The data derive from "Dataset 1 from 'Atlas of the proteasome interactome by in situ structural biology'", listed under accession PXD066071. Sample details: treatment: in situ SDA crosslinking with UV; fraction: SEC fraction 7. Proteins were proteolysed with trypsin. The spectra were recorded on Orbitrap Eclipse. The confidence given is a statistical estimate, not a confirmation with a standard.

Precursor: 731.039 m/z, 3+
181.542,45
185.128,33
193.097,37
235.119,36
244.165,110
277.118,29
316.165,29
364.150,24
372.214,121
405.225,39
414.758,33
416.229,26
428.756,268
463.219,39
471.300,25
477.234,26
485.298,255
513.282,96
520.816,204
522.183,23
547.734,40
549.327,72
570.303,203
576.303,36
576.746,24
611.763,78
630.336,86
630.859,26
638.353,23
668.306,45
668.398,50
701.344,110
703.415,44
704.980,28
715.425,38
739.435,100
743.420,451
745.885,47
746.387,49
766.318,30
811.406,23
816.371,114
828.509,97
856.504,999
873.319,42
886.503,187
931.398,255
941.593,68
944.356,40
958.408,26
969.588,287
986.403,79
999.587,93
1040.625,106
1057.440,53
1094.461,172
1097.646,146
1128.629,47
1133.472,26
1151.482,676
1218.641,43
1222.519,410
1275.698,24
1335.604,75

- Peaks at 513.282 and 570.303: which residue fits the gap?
  Subtraction gives 57.021, which matches the residue mass of glycine (G) (57.021).

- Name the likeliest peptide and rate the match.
  RPYGVGLLIAGYDDMGPHIF
Reliability: near certain, 99%

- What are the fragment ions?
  {"185.128": "int IA", "235.119": "int PH", "372.214": "b7^2", "405.225": "int GPHI", "416.229": "y3", "428.756": "b8^2", "485.298": "b9^2", "513.282": "y4", "520.816": "b10^2", "547.734": "y9^2", "549.327": "b11^2", "570.303": "y5", "611.763": "y11^2", "630.336": "b6", "630.859": "b12^2", "668.306": "y12^2", "701.344": "y6", "715.425": "a7", "743.420": "b7", "745.885": "b14^2", "746.387": "b14^2 13C", "811.406": "b15^2", "816.371": "y7", "828.509": "a8", "856.504": "b8", "931.398": "y8", "941.593": "a9", "969.588": "b9", "1040.625": "b10", "1094.461": "y9", "1097.646": "b11", "1133.472": "y10-H2O", "1151.482": "y10", "1222.519": "y11", "1335.604": "y12"}

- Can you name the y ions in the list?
  y3, y4, y5, y6, y7, y8, y9, y10, y11 and y12.

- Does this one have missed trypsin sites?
  The peptide contains none.

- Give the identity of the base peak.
  That peak, m/z 856.504, is b8: the first 8 residues (RPYGVGLL), charge 1+.

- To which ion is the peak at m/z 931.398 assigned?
  Ion: y8. m/z: 931.398. Corresponds to the last 8 residues (DDMGPHIF), charge 1+.